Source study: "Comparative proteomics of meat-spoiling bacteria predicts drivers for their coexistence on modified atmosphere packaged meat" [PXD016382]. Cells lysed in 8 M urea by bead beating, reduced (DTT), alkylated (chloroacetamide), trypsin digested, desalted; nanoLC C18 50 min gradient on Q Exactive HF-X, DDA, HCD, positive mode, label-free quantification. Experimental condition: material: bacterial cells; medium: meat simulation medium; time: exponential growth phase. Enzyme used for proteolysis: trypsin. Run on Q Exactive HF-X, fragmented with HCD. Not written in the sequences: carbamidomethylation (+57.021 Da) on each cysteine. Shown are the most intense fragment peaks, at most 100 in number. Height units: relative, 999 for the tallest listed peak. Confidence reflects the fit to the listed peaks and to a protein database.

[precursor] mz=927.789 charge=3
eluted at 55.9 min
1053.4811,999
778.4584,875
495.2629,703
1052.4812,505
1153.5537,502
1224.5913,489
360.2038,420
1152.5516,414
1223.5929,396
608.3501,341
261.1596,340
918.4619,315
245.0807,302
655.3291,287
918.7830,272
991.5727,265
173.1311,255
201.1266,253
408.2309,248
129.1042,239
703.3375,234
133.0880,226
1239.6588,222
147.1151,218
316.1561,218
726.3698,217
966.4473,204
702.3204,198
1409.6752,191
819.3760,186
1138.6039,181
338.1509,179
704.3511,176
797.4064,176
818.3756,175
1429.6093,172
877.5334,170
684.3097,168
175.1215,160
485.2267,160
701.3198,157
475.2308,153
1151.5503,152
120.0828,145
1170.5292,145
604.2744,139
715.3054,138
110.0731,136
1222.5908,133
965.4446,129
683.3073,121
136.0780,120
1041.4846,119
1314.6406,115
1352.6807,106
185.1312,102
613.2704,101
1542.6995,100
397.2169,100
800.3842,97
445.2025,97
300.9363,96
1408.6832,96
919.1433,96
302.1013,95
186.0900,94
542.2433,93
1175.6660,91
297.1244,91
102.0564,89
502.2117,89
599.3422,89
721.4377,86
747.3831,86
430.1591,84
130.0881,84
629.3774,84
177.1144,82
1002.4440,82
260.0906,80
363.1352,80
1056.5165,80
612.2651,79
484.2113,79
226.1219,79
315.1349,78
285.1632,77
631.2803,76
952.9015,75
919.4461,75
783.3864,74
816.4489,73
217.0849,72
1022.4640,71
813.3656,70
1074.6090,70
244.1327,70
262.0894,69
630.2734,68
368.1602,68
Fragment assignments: y1 +K (147.1151), y2 +N (261.1596), y3 +F (408.2309), y4 +S (495.2629), y5 +L (608.3501), y6 +L (721.4377), y7 +G (778.4584), y8 +V (877.5334), y9 +N (991.5727), y10 +M[Oxidation] (1138.6039), y11 +T (1239.6588), b3 +AEH (338.1509), b4 +F (485.2267), b5 +G (542.2433), b6 +I (655.3291), b7 +A (726.3698), b8 +A (797.4064), b10 +ED (1041.4846), b11 +E (1170.5292), b14 +SGD (1429.6093), b14 2+ (715.3054), b15 +L (1542.6995), b19 2+ (1002.4440), y1-H2O (129.1042), y1-NH3 (130.0881), y2-NH3 (244.1327), y10-CH4SO (1074.6090), y11-CH4SO (1175.6660), y17-H2O 2+ (919.4461), b16-H2O 2+ (813.3656), internal SGD (260.0906), imm(E) (102.0564), imm(H) (110.0731), imm(F) (120.0828)
Putative peptide: AEHFGIAAEDESGDLTM[Oxidation]NVGLLSFNK (99%)
PTMs: oxidation on M17; Bonds covered: 20 of 25; Taxon: Brochothrix thermosphacta
Further peaks fit a co-eluting peptide: SLDEGQAVSFDVEDGQR/2 at m/z 926.43, with y1 (175.1215), b2 (201.1266), b3 (316.1561), y3 (360.2038), b4 (445.2025), y4 (475.2308), y5 (604.2744), b7 (701.3198), y7 (818.3756), y8 (965.4446), y9 (1052.4812), y10 (1151.5503), y11 (1222.5908)